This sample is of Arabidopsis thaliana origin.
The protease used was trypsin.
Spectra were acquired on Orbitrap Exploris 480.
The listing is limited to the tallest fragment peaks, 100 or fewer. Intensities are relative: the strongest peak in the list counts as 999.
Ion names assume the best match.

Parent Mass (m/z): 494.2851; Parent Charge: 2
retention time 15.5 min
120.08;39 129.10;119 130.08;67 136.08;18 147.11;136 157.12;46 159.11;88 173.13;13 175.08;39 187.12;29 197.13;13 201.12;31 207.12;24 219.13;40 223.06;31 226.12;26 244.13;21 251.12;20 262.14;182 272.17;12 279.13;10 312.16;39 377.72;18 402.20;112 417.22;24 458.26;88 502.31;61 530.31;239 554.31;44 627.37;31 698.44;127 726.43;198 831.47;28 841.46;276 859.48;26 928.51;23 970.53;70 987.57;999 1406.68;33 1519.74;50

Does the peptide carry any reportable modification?
The answer is no.

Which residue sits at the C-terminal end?
Lysine, symbol K.

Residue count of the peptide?
Its length is 8 residues.

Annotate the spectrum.
- 129.10: y1-H2O
- 136.08: immonium Y
- 147.11: y1
- 244.13: y2-H2O
- 262.14: y2
- 312.16: int(PVD)
- 417.22: b3
- 458.26: y4
- 502.31: a4
- 530.31: b4
- 627.37: b5
- 698.44: a6
- 726.43: b6
- 831.47: y7
- 841.46: b7
- 987.57: precursor

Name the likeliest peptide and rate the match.
1. RPYIPVDK: 99%

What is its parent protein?
ATP synthase gamma chain 1, chloroplastic (ATPC1, Q01908), residues 180 to 187 (other genes whose proteins hold it: 1).

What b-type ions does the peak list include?
b3, b4, b5, b6 and b7.

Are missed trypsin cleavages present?
None.

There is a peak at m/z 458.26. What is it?
m/z: 458.26 | Ion: y4 | Description: the last 4 residues (PVDK), charge 1+